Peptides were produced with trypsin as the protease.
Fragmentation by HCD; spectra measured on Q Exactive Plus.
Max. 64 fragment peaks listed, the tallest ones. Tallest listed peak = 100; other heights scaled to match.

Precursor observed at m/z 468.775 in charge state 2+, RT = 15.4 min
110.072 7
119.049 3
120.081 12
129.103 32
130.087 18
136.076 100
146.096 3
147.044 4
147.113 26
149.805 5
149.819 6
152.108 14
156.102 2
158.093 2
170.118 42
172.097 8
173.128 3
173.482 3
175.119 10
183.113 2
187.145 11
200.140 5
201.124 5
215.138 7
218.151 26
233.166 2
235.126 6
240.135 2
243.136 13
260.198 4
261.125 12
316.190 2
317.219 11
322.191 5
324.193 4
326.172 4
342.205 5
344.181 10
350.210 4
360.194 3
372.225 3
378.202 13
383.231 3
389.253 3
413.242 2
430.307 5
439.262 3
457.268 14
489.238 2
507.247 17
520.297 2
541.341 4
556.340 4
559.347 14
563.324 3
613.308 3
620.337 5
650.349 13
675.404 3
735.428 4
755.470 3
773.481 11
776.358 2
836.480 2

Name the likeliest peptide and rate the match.
1. YK(+86.04)ELVAK	90%

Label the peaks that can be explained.
136.076 → imm. Y
129.103 → y1-H2O
147.113 → y1
218.151 → y2
130.087 → y1-NH3
507.247 → b3
559.347 → y5
457.268 → int(K(+86.04)EL)
243.136 → int(EL)
378.202 → b2
773.481 → y6
317.219 → y3
344.181 → int(K(+86.04)E)
215.138 → int(EL-CO)
430.307 → y4
200.140 → y2-H2O
620.337 → b4
342.205 → int(ELV)
201.124 → y2-NH3
541.341 → y5-H2O
326.172 → int(K(+86.04)E-H2O)
324.193 → int(ELV-H2O)
556.340 → int(K(+86.04)ELV)
350.210 → a2
360.194 → b2-H2O
755.470 → y6-H2O
316.190 → int(K(+86.04)E-CO)
489.238 → b3-H2O
413.242 → int(ELVA)

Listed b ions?
b2, b3 and b4.

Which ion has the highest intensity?
m/z 136.076 represents imm. Y, namely the immonium ion of tyrosine.

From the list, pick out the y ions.
y1, y2, y3, y4, y5 and y6.

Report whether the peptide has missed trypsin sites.
Missed cleavages: none.